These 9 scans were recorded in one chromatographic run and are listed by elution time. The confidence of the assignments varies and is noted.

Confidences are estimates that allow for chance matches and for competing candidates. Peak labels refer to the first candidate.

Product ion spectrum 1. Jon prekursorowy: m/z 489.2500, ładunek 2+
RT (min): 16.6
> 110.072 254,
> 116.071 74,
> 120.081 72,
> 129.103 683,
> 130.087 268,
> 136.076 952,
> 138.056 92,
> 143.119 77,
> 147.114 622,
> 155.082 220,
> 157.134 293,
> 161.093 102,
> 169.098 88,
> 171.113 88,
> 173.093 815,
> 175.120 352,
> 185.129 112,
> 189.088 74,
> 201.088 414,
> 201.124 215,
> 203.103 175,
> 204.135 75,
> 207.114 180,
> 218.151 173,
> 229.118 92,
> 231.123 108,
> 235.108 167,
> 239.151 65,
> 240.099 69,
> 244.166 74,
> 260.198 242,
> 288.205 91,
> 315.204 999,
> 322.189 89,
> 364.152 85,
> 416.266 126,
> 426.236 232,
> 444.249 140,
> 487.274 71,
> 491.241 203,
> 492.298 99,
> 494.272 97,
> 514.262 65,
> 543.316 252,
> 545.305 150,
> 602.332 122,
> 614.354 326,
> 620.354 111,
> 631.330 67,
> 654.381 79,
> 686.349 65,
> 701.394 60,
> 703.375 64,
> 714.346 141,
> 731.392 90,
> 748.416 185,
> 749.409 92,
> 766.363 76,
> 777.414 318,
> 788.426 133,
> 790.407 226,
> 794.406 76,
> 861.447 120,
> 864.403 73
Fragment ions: y1-H2O = 129.103 | y1-NH3 = 130.087 | Imm-Y = 136.076 | internal AV-CO = 143.119 | y1 = 147.114 | internal PA = 169.098 | internal AV = 171.113 | a2 = 173.093 | b2 = 201.088 | y2-NH3 = 201.124 | internal YA-CO = 207.114 | y2 = 218.151 | internal VE = 229.118 | internal YA = 235.108 | y3 = 315.204 | b3 = 364.152 | y4-H2O = 426.236 | y4 = 444.249 | y5 = 543.316 | y6 = 614.354 | y7 = 777.414
Putative IDs: {"AEYAVEPAK": "99%"}
Formula: C44H68N10O15
Precursor mass error: -1.1 ppm
Residues the ladder does not order: A1-E2
Looks chimeric with: TSSGVEGIAR (2+), giving y1 = 175.120 | b2 = 189.088 | y4 = 416.266 | y5 = 545.305 | y7 = 701.394 | y8 = 788.426

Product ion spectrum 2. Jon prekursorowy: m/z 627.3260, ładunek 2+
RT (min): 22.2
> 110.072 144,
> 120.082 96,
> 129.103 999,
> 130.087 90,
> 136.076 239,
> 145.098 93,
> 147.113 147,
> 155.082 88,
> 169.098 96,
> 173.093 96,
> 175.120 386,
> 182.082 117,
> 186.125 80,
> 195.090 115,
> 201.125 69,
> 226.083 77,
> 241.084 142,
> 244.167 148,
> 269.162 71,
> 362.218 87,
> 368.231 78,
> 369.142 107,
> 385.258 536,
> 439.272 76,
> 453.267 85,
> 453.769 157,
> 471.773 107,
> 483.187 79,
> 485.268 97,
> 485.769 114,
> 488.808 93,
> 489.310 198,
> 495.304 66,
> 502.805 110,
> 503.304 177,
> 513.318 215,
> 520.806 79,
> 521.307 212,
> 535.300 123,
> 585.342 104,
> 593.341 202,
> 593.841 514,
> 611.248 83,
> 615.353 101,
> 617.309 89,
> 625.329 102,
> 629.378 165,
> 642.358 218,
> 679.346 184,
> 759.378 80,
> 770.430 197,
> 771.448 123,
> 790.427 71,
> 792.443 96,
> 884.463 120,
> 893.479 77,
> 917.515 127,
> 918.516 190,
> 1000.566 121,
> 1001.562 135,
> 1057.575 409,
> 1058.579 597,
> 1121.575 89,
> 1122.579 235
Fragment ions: y1-H2O = 129.103 | y1-NH3 = 130.087 | a2 = 145.098 | y1 = 147.113 | b2-H2O = 155.082 | b2 = 173.093 | y4 = 535.300 | y6-CH4SO = 615.353 | y6 = 679.346 | y7 = 792.443 | y8 = 893.479
Putative IDs: {"ATSTTLGSLM[Oxidation]QK": "90%"}
Formula: C51H92N14O20S
Precursor mass error: +3.3 ppm
Residues the ladder does not order: A1-T2, S3-T4, G7-S8, L9-Q11

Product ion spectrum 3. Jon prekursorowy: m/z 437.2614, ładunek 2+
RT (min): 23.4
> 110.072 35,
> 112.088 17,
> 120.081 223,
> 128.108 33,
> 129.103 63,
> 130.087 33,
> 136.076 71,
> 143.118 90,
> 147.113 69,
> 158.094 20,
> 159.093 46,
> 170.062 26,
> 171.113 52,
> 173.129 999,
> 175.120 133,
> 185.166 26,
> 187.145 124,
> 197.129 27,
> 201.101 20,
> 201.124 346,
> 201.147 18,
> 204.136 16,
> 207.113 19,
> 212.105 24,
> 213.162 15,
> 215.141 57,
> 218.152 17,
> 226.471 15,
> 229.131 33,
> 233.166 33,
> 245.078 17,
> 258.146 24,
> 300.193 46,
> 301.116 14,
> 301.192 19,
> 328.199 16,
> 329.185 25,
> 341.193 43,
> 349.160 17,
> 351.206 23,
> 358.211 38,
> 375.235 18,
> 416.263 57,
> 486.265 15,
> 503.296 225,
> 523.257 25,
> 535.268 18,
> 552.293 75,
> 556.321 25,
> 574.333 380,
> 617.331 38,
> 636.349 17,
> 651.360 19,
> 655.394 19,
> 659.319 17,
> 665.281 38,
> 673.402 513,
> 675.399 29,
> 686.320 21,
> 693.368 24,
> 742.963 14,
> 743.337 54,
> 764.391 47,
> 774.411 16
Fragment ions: Imm-R-NH3 = 112.088 | internal VA-CO = 143.118 | y1-NH3 = 158.094 | internal VA = 171.113 | a2 = 173.129 | y1 = 175.120 | internal IV-CO = 185.166 | b2 = 201.124 | internal IV = 213.162 | y2-NH3 = 229.131 | internal VAS = 258.146 | b3 = 300.193 | y7-H2O²⁺ = 328.199 | internal ASGI = 329.185 | y4 = 416.263 | y5-NH3 = 486.265 | y5 = 503.296 | y6-H2O = 556.321 | y6 = 574.333 | y7-H2O = 655.394 | y7 = 673.402
Putative IDs: {"SIVASGIAR": "50%", "SIVASGLAR": "50%"}
These differ only by I and L, which have the same mass.

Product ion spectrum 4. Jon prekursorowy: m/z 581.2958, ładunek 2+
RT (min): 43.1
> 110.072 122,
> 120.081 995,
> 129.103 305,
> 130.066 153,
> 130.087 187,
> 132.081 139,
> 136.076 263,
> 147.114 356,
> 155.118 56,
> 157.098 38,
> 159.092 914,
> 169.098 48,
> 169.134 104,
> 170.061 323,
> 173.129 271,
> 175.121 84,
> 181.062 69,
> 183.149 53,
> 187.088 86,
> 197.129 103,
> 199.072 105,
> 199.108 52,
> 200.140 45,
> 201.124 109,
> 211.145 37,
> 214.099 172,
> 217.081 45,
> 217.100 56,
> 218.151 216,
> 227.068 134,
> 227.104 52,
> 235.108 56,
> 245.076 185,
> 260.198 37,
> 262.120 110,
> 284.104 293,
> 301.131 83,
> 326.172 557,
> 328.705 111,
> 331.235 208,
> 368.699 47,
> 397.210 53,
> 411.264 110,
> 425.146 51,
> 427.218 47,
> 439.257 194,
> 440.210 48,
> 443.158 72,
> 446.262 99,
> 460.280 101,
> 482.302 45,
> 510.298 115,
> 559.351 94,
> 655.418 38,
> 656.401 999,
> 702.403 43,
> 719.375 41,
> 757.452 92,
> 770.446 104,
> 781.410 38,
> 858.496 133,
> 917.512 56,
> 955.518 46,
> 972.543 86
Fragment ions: Imm-F = 120.081 | y1-H2O = 129.103 | y1-NH3 = 130.087 | y1 = 147.114 | y2-H2O = 200.140 | y2-NH3 = 201.124 | a2 = 217.081 | y2 = 218.151 | b2-H2O = 227.068 | b2 = 245.076 | internal PVE = 326.172 | y6²⁺ = 328.705 | y3 = 331.235 | internal PVEI = 439.257 | y4 = 460.280 | internal PVEIA = 510.298 | y5 = 559.351 | y6 = 656.401 | y7 = 770.446 | y8 = 917.512
Putative IDs: {"EDFNPVEIAK": "99%"}
Formula: C52H80N12O18
Precursor mass error: +4.9 ppm
Residues the ladder does not order: E1-D2

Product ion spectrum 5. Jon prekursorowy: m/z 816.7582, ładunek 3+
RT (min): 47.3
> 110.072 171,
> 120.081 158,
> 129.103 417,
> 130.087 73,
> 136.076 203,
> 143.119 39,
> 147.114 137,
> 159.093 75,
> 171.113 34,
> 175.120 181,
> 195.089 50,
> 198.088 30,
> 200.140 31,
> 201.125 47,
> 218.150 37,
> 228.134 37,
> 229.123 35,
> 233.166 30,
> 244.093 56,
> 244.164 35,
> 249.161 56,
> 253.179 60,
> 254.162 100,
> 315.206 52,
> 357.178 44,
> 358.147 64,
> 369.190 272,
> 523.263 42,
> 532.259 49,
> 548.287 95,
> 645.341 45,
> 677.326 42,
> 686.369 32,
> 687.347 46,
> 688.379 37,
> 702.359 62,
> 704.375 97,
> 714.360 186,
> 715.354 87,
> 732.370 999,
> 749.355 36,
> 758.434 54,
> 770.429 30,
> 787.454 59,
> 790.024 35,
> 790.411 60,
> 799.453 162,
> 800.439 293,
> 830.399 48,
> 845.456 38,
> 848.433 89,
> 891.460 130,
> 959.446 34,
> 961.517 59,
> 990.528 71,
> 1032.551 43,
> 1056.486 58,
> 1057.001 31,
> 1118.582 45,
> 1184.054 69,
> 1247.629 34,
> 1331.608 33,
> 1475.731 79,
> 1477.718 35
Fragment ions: Imm-F = 120.081 | y1 = 175.120 | y4 = 548.287 | y5 = 677.326 | y6 = 790.411 | b7 = 845.456 | y7 = 891.460 | y8 = 990.528 | y9 = 1118.582 | y10 = 1247.629 | y12 = 1475.731
Putative IDs: {"KLQAEQFKPMEQVTLEPFER": "99%"}
Formula: C110H174N28O33S
Precursor mass error: +0.4 ppm
Residues the ladder does not order: K1-F7, P9-M10, P17-E19

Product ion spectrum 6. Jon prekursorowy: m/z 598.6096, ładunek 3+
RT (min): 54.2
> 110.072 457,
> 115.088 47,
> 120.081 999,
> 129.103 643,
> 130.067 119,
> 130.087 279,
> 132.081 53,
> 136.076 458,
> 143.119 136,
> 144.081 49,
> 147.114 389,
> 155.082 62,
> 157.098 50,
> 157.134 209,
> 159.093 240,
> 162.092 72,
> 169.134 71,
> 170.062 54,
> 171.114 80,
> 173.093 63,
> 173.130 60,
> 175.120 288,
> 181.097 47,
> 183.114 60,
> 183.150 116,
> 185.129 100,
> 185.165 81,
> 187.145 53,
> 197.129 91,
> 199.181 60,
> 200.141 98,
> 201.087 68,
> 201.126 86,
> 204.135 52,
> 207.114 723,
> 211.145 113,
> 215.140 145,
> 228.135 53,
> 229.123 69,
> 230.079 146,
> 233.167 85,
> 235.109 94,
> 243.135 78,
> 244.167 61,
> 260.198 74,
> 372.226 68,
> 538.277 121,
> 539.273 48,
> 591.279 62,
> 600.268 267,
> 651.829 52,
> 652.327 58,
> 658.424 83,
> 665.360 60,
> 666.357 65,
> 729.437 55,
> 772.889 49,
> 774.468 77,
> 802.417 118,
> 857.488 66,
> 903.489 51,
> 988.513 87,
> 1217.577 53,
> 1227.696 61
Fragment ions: Imm-H = 110.072 | Imm-F = 120.081 | y1-H2O = 129.103 | y1-NH3 = 130.087 | y1 = 147.114 | Imm-W = 159.093 | internal NL-CO = 200.141 | y3²⁺ = 204.135 | a2 = 207.114 | internal NL = 228.135 | internal DN = 230.079 | b2 = 235.109 | y2 = 260.198 | y9-H2O²⁺ = 600.268 | y5 = 665.360 | y6 = 802.417 | y7 = 988.513 | y9 = 1217.577
Putative IDs: {"SFDNLDNWHEEFLK": "99%"}
Formula: C82H112N20O26
Precursor mass error: +0.7 ppm
Residues the ladder does not order: S1-F2, D3-L5, D6-N7

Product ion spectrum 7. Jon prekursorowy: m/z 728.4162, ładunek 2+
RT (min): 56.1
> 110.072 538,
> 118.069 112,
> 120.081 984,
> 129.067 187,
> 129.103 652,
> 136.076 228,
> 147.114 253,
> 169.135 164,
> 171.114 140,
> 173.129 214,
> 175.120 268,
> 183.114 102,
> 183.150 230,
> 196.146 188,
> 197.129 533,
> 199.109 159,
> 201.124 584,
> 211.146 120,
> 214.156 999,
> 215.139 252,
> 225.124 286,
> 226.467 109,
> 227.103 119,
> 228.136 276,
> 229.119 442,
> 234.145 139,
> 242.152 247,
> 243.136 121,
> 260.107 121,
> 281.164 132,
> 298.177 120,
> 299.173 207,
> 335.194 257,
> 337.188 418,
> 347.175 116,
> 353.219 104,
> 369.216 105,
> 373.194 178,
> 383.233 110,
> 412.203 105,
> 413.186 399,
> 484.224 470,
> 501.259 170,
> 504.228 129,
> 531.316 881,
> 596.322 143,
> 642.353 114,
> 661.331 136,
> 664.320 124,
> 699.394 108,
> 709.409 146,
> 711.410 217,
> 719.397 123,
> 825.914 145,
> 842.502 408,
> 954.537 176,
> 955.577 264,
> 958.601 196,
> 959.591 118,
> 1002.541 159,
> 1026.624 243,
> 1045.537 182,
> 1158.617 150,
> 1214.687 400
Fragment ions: y1-H2O = 129.103 | y1 = 147.114 | a2 = 214.156 | b2-NH3 = 225.124 | y2 = 234.145 | b2 = 242.152 | internal GMA = 260.107 | b3-H2O = 281.164 | internal TPV = 298.177 | b3 = 299.173 | y3 = 335.194 | internal IGMA = 373.194 | b4-H2O = 412.203 | b4-NH3 = 413.186 | b5-NH3 = 484.224 | y5 = 531.316 | b6-H2O = 596.322 | b7-H2O = 709.409 | y7-H2O = 711.410 | y8 = 842.502 | y10 = 1026.624 | y12 = 1214.687
Putative IDs: {"QIGMALLPTPVTSK": "99%"}
Formula: C65H114N16O19S
Precursor mass error: +0.8 ppm
Residues the ladder does not order: Q1-I2, A5-L6, L7-T9, P10-V11

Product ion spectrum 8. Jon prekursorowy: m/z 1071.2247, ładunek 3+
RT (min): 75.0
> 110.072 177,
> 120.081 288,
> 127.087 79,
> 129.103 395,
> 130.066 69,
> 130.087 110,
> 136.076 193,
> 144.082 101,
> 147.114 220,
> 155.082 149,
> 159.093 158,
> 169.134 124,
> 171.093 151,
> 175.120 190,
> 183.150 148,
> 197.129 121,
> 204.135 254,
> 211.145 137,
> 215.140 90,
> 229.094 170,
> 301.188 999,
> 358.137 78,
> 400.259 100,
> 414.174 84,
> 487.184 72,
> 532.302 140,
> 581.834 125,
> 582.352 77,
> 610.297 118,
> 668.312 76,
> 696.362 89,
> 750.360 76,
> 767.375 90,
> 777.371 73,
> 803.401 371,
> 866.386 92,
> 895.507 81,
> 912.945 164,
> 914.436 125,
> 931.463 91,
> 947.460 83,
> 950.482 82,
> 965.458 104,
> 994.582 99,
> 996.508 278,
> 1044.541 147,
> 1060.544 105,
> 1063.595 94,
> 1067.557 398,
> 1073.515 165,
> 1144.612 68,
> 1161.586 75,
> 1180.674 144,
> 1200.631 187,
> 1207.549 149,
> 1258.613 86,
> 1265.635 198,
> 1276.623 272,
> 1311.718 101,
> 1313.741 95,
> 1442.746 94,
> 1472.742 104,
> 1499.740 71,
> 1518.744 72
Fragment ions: y1-H2O = 129.103 | y1-NH3 = 130.087 | y1 = 147.114 | y2 = 204.135 | internal NNE = 358.137 | b11-H2O²⁺ = 532.302 | b12-H2O²⁺ = 581.834 | y7 = 803.401 | b9 = 895.507 | y8-NH3 = 914.436 | y8 = 931.463 | b10 = 994.582 | y9 = 1044.541 | b11-H2O = 1063.595 | b12 = 1180.674 | y11 = 1200.631 | b13 = 1311.718 | y12 = 1313.741 | b14 = 1442.746
Putative IDs: {"AAIRPDTGLVSVMMVNNEIGVIQPMEEIGK": "90%"}
Formula: C138H235N37O44S3
Precursor mass error: +2.2 ppm
Residues the ladder does not order: A1-L9, S11-V12, V15-E18, G20-V21, P24-I28

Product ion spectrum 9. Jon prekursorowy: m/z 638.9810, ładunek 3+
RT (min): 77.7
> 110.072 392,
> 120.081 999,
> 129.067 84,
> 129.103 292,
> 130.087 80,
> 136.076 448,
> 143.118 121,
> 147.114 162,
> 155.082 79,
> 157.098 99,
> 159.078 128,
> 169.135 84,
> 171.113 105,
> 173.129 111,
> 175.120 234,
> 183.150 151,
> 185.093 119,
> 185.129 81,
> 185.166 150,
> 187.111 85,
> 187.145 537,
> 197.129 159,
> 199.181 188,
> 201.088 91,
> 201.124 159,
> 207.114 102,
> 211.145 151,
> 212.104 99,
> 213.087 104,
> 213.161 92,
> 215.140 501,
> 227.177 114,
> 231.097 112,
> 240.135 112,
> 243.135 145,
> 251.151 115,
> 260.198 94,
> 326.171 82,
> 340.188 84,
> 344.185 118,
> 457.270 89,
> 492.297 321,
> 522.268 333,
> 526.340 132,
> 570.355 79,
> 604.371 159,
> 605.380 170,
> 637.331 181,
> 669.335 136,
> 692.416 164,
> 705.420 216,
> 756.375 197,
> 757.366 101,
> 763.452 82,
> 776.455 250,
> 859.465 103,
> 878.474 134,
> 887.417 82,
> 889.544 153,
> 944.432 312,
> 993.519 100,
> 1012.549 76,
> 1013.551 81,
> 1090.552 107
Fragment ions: Imm-F = 120.081 | Imm-Y = 136.076 | b2 = 159.078 | y1 = 175.120 | y5-H2O²⁺ = 326.171 | y4 = 522.268 | y5 = 669.335 | y6 = 756.375 | y7 = 887.417 | y8 = 944.432
Putative IDs: {"ASDLDVASVLGMSFPSYR": "90%"}
Formula: C84H131N21O28S
Precursor mass error: +1.0 ppm
Residues the ladder does not order: A1-S2, D3-L10, P15-Y17

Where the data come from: Proteolysis was carried out with trypsin. Spectra were acquired by HCD fragmentation.